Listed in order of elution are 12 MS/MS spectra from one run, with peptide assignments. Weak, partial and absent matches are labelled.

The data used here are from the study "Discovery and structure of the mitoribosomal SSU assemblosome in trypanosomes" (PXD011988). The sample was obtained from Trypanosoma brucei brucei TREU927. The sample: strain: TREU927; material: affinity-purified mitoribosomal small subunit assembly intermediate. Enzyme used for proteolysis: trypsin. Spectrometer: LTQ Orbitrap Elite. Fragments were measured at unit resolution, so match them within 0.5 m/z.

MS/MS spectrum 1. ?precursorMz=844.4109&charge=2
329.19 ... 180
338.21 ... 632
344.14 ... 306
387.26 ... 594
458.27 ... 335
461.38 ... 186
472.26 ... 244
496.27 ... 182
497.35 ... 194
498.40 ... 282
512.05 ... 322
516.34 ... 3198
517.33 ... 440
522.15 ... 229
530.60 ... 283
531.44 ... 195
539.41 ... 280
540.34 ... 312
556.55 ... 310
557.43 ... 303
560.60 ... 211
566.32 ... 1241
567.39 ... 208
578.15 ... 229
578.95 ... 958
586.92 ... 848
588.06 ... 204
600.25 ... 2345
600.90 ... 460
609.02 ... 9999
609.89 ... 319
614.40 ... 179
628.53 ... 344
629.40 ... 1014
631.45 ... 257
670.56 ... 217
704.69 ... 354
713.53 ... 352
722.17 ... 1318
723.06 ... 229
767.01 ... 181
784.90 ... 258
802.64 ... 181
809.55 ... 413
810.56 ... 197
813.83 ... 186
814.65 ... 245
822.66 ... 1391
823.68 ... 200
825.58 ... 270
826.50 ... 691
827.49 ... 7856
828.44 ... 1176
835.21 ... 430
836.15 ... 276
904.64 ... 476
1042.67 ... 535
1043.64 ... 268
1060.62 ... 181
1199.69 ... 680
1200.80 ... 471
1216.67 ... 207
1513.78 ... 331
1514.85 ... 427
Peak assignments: 1216.67 -> y10 | 609.02 -> y10 2+ | 722.17 -> y12 2+ | 472.26 -> b4 | 1513.78 -> b13 | 539.41 -> y4-NH3 | 1199.69 -> y10-NH3 | 600.25 -> y10-H2O 2+ or y10-NH3 2+ | 1200.80 -> y10-NH3 isotope
Top candidate: MNPEPPTPHMPQRR (fairly high, 95%)
Elemental formula: C71H114N24O20S2 | Protein match: Uncharacterized protein (TB927.1.1200, Q4GZ99) | Location: 81-94

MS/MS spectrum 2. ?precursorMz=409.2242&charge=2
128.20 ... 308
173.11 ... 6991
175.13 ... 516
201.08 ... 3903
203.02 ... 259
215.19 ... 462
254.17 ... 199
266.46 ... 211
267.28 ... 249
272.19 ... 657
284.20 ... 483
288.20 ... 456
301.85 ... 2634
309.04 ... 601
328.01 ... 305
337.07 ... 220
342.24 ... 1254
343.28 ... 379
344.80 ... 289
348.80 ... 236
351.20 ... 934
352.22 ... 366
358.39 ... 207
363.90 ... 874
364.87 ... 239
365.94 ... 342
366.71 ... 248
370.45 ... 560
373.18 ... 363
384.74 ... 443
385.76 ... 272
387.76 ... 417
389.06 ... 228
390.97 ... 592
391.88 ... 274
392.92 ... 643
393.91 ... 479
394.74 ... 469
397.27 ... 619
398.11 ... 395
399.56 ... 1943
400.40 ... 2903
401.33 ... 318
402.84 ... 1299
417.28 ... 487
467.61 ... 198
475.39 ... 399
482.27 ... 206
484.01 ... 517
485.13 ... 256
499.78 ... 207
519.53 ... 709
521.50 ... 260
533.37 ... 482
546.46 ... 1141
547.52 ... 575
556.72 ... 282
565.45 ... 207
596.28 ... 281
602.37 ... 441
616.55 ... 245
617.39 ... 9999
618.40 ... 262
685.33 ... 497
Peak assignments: nothing assigned
Top candidate: unidentified

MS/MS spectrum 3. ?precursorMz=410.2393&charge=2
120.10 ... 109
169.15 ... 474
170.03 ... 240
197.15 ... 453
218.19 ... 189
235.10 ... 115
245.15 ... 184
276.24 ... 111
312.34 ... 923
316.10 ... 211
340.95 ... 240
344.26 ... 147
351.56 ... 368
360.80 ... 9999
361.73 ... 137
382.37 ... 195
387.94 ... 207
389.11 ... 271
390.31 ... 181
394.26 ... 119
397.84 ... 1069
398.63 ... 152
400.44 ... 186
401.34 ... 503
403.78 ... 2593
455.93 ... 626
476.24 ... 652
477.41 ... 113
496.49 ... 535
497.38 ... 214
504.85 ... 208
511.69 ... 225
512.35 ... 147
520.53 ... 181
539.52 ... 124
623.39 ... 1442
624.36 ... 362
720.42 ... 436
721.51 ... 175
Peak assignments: 476.24 -> y4 | 623.39 -> y5 | 312.34 -> y5 2+ | 720.42 -> y6 | 360.80 -> y6 2+ | 197.15 -> b2 | 169.15 -> a2 | 316.10 -> a3 | 401.34 -> p-H2O 2+ | 477.41 -> y4 isotope | 624.36 -> y5 isotope | 721.51 -> y6 isotope
Top candidate: VPFSLTR (fairly high, 90%)
Elemental formula: C38H62N10O10 | Protein match: Uncharacterized protein (Tb11.02.3180, Q385L8) | Location: 255-261

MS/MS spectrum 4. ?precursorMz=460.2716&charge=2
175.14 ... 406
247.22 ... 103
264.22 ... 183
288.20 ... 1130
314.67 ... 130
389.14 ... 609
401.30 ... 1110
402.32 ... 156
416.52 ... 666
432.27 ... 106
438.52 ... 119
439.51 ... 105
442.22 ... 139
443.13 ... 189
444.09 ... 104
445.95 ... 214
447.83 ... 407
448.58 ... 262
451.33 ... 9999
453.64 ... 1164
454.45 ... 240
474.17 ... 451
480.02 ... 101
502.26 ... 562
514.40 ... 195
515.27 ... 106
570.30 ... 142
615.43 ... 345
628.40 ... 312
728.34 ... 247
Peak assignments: 175.14 -> y1 | 288.20 -> y2 | 401.30 -> y3 | 628.40 -> y5 | 389.14 -> b3-NH3 | 502.26 -> b4-NH3 | 615.43 -> b5-NH3 | 728.34 -> b6-NH3 | 451.33 -> p-H2O 2+ | 402.32 -> y3 isotope
Top candidate: QYNLLLR (fairly high, 95%)
Elemental formula: C42H70N12O11 | Protein match: Rhodanese domain-containing protein (Tb05.28F8.480, Q57W37) | Location: 350-356

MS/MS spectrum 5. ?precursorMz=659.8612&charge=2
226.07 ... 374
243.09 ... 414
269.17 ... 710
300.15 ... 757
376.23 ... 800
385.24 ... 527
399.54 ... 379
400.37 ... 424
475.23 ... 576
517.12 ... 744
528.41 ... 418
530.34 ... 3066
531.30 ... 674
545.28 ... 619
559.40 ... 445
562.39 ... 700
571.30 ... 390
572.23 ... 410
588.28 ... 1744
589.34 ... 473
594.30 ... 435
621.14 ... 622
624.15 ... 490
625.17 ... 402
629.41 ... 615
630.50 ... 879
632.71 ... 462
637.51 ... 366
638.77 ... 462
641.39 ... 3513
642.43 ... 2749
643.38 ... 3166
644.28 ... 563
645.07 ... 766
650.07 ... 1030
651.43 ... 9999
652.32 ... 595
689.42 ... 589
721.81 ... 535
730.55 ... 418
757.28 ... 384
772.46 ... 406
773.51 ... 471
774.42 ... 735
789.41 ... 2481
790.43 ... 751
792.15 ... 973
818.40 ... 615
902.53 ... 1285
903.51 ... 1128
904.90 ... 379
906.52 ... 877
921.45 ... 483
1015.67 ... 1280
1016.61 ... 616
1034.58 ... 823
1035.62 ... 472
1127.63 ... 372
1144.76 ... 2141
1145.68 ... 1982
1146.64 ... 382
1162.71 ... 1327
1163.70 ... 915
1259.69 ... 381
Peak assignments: 530.34 -> y4 | 774.42 -> y6 | 921.45 -> y7 | 1034.58 -> y8 | 1162.71 -> y9 | 545.28 -> b4 | 789.41 -> b6 | 902.53 -> b7 | 1015.67 -> b8 | 1144.76 -> b9 | 641.39 -> y5-H2O | 528.41 -> b4-NH3 | 643.38 -> b5-NH3 | 772.46 -> b6-NH3 | 1127.63 -> b9-NH3 | 531.30 -> y4 isotope | 644.28 -> b5-NH3 isotope | 790.43 -> b6 isotope | 1035.62 -> y8 isotope | 1163.70 -> y9 isotope
Top candidate: RQLFDELIER (high, 99%)
Elemental formula: C58H95N17O18 | Protein match: Uncharacterized protein (Tb06.26G9.1150, Q586Y7) | Location: 80-89

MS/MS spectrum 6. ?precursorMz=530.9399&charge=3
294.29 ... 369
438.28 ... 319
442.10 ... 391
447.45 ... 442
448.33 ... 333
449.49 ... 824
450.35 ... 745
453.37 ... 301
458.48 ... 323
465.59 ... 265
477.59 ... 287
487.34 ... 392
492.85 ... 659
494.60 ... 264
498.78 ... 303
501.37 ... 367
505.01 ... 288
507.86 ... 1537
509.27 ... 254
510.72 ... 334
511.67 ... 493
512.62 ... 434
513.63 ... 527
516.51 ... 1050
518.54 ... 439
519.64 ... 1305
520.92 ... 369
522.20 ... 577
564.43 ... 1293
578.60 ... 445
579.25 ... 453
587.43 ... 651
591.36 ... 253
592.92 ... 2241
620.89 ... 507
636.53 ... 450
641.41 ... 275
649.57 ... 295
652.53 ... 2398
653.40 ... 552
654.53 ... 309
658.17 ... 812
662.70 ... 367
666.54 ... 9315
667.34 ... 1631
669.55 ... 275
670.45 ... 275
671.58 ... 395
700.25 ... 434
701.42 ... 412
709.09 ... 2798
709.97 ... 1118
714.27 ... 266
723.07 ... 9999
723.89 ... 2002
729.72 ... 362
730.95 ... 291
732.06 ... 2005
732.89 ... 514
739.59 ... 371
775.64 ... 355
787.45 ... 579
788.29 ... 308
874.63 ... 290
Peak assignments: nothing assigned
Top candidate: no peptide assigned

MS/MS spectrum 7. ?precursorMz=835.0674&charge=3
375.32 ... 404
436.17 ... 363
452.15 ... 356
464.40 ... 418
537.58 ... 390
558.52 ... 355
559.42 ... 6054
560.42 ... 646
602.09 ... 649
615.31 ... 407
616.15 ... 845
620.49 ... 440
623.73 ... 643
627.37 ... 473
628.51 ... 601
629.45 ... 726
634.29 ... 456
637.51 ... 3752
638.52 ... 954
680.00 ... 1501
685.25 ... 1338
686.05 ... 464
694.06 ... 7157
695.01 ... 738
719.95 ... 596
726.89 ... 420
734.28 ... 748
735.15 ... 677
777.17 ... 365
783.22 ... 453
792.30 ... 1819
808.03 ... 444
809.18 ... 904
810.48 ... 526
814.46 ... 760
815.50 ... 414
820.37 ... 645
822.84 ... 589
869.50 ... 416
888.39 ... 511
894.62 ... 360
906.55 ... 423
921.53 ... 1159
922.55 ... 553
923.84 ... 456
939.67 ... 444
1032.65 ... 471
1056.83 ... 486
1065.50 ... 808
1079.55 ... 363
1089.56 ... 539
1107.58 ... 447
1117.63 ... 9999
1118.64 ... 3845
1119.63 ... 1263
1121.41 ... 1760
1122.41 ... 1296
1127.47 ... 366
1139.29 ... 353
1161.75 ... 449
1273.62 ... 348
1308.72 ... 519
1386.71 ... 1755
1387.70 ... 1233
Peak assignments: 375.32 -> y3 | 921.53 -> y8 | 1117.63 -> y10 | 559.42 -> y10 2+ | 616.15 -> y11 2+ | 615.31 -> b5 | 888.39 -> b7 | 1273.62 -> b11 | 637.51 -> b11 2+ | 1386.71 -> b12 | 694.06 -> b12 2+ | 792.30 -> b14 2+ | 1121.41 -> b20 2+ | 685.25 -> b12-H2O 2+ or b12-NH3 2+ | 922.55 -> y8 isotope | 1118.64 -> y10 isotope | 1387.70 -> b12 isotope
Top candidate: GFC[Carbamidomethyl]HLC[Carbamidomethyl]IGQEAIPVGM[Oxidation]ENVLSR (fairly high, 90%)
Elemental formula: C106H171N31O33S3 | Protein match: pyruvate dehydrogenase (acetyl-transferring) (Tb10.389.0890, Q388X3) | Location: 75-96

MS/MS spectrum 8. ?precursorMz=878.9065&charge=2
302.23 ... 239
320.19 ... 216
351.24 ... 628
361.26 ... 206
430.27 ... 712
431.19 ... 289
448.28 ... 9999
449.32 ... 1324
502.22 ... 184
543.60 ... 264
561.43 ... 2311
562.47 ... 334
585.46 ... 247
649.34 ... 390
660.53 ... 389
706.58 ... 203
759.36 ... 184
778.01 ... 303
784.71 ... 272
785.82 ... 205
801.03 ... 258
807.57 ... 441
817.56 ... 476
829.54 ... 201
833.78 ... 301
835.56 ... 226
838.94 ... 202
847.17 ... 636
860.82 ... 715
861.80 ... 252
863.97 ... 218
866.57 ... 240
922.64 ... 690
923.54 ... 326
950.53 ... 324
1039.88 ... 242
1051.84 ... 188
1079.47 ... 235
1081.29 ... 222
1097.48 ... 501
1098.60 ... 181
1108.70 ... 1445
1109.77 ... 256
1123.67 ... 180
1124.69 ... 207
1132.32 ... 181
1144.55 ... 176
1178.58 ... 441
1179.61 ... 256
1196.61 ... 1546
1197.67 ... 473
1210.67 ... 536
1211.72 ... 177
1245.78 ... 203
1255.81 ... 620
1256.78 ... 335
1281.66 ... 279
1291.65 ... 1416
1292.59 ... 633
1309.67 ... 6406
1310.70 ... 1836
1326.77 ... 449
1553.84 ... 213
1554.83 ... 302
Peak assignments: 351.24 -> y3 | 448.28 -> y4 | 561.43 -> y5 | 660.53 -> y6 | 807.57 -> y7 | 922.64 -> y8 | 1108.70 -> y10 | 1255.81 -> y11 | 1326.77 -> y12 | 829.54 -> y15 2+ | 302.23 -> b3 | 502.22 -> b5 | 649.34 -> b6 | 835.56 -> b8 | 950.53 -> b9 | 1097.48 -> b10 | 1196.61 -> b11 | 1309.67 -> b12 | 430.27 -> y4-H2O | 1079.47 -> b10-H2O | 1178.58 -> b11-H2O | 1291.65 -> b12-H2O | 1281.66 -> a12 | 449.32 -> y4 isotope | 562.47 -> y5 isotope | 923.54 -> y8 isotope | 1098.60 -> b10 isotope | 1109.77 -> y10 isotope | 1179.61 -> b11-H2O isotope | 1197.67 -> b11 isotope | 1256.78 -> y11 isotope | 1292.59 -> b12-H2O isotope | 1310.70 -> b12 isotope
Top candidate: VSDEAM[Oxidation]GEDFVIPFGK (high, 99%)
Elemental formula: C78H117N17O27S | Protein match: Pyruvate dehydrogenase E1 component subunit beta (Tb03.30P12.440, Q57ZD2) | Location: 202-217

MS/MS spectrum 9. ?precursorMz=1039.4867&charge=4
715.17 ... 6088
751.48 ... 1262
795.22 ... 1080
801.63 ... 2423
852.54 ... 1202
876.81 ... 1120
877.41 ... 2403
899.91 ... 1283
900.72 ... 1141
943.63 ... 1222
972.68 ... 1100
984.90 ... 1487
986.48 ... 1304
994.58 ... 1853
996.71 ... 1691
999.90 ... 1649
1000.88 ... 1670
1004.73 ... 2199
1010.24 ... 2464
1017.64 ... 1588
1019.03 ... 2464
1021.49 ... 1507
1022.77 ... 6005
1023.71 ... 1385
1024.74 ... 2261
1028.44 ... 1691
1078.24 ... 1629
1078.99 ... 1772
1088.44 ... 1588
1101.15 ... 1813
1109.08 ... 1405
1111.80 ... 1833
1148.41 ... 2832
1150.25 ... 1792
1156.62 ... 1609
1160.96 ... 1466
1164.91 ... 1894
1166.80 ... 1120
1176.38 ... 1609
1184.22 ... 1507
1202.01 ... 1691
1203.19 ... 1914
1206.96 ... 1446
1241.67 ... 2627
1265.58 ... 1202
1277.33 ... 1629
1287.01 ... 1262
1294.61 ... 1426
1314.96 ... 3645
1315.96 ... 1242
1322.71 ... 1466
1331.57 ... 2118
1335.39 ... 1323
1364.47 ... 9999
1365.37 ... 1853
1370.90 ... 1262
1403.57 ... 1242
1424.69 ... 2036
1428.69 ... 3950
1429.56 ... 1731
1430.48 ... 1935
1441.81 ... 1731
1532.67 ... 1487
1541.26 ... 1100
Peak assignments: 1088.44 -> y8 | 1331.57 -> y10 | 1428.69 -> y11 | 715.17 -> y11 2+ | 1148.41 -> b21 2+ | 1314.96 -> b24 2+ | 1364.47 -> b25 2+ | 1429.56 -> y11 isotope
Top candidate: GTAYGYITFHGETTTRPVQVDFADVPGWYMDFVEER (medium, 70%)

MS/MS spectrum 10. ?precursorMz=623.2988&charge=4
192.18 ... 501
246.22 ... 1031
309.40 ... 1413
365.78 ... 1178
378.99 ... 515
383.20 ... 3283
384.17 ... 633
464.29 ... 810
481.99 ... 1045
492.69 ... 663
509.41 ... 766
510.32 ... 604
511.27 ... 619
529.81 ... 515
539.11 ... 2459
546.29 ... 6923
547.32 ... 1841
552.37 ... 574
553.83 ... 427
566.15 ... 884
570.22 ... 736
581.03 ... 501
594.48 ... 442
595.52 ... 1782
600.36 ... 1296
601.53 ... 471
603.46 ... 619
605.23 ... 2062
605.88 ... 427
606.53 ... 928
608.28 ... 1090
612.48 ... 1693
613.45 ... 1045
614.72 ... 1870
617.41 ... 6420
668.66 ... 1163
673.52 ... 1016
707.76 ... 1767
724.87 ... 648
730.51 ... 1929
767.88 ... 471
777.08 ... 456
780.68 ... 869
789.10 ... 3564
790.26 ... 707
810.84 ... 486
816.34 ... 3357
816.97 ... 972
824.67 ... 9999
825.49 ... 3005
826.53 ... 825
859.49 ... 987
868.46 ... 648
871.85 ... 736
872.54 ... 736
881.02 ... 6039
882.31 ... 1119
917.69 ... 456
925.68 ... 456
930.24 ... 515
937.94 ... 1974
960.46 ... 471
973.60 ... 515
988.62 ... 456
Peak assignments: nothing assigned
Top candidate: no peptide assigned

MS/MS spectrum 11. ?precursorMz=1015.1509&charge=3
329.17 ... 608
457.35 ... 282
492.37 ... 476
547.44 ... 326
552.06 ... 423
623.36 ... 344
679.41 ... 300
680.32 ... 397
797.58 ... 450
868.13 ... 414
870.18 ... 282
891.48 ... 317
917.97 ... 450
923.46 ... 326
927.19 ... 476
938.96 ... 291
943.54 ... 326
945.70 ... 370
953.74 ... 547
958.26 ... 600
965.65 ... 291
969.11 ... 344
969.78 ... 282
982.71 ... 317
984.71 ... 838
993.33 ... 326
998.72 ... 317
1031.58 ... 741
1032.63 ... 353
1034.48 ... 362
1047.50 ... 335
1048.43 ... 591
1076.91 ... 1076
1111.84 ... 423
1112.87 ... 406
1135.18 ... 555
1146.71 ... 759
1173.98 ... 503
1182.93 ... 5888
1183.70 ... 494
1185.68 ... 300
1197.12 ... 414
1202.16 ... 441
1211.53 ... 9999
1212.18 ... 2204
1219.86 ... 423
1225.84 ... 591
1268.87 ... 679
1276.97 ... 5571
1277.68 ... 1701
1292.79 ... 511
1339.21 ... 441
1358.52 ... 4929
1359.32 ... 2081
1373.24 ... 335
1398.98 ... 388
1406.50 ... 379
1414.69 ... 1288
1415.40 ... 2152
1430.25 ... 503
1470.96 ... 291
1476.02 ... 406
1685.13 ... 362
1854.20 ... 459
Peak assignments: 797.58 -> y7 | 1031.58 -> y9 | 1146.71 -> y10 | 927.19 -> y16 2+ | 984.71 -> y17 2+ | 1076.91 -> y19 2+ | 1182.93 -> y21 2+ | 1211.53 -> y22 2+ | 1276.97 -> y23 2+ | 1358.52 -> y24 2+ | 1414.69 -> y25 2+ | 329.17 -> b3 | 492.37 -> b4 | 623.36 -> b5 | 680.32 -> b6 | 679.41 -> y6-NH3 | 1032.63 -> y9 isotope
Top candidate: SQLYMGPDLADLEDHLVDSFTSYLSAR (fairly high, 90%)
Elemental formula: C134H203N33O46S | Protein match: p22 protein (Tb06.4M18.910, Q584R4) | Location: 167-193

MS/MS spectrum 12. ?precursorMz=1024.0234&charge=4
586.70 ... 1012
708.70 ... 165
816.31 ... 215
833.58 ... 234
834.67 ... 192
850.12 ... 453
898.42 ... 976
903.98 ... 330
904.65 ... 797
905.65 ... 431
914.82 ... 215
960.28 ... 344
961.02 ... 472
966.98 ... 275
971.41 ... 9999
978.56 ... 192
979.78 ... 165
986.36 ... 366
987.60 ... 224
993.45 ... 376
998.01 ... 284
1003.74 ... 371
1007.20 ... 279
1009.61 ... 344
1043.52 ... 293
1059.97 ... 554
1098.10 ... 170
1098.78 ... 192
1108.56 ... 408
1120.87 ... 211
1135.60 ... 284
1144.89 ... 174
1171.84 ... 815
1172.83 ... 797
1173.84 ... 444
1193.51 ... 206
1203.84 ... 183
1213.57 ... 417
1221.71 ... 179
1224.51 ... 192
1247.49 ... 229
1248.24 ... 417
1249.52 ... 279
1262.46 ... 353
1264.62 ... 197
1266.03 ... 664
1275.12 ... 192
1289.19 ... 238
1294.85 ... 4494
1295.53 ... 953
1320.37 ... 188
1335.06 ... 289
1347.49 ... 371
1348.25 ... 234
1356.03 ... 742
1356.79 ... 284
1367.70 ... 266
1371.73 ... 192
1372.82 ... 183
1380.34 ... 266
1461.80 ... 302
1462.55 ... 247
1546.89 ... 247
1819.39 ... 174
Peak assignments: nothing assigned
Top candidate: not identified